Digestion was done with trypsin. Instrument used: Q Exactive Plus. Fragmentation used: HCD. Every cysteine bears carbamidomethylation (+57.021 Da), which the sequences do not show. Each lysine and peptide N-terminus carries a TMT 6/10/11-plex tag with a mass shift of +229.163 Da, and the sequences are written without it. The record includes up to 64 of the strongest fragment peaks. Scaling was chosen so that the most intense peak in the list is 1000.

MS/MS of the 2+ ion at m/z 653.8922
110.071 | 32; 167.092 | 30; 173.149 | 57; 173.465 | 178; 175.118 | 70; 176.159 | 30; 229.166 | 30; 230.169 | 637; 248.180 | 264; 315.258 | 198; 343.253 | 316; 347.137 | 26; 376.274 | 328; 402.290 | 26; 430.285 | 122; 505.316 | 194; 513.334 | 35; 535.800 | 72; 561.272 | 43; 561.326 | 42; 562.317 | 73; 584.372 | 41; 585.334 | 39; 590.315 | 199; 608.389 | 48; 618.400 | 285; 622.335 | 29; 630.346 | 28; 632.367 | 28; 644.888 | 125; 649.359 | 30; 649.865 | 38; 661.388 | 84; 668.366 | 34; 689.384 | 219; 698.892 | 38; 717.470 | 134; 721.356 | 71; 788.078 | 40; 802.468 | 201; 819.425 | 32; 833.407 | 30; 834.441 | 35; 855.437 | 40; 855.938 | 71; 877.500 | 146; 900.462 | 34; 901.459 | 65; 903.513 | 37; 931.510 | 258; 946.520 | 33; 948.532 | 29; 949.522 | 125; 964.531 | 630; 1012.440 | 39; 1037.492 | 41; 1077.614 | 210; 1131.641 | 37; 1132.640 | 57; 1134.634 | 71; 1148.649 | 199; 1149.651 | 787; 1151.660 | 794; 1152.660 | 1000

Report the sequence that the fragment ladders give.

The neutral mass calculated from the precursor m/z 653.8922 and charge 2+ is 1305.770 Da.

y ions read from the C-terminal end; the starting point is water plus a proton (19.018):
y1 376.274: +357.256 = K(+229.16)
y2 505.316: +129.042 = E
y3 618.400: +113.084 = L/I
y4 717.470: +99.070 = V
y5 877.500: +160.030 = C(+57.02)
y6 964.531: +87.031 = S
Intact peptide (MH+) less the final y ion: 342.25 = L/I with the terminal +229.16

b ions read from the N-terminal end; the starting point is a proton (1.007):
b1 343.253: +342.246 = L/I with the terminal +229.16
b2 430.285: +87.032 = S
b3 590.315: +160.030 = C(+57.02)
b4 689.384: +99.069 = V
b5 802.468: +113.084 = L/I
b6 931.510: +129.042 = E
Last b -> MH+ - H2O (whole peptide): 357.26 = K(+229.16)

So the match is LSCVLEK, and its mass works out to 1305.773 Da. Telling L from I takes more than these masses.

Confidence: firm, 99%
Ion assignments:
m/z 230.169: intact tag
m/z 315.258: a1
m/z 343.253: b1
m/z 347.137: SCV internal
m/z 376.274: y1
m/z 402.290: a2
m/z 430.285: b2
m/z 505.316: y2
m/z 562.317: a3
m/z 590.315: b3
m/z 618.400: y3
m/z 644.888: parent-H2O(2+)
m/z 661.388: a4
m/z 689.384: b4
m/z 717.470: y4
m/z 802.468: b5
m/z 877.500: y5
m/z 903.513: a6
m/z 931.510: b6
m/z 946.520: y6-H2O
m/z 964.531: y6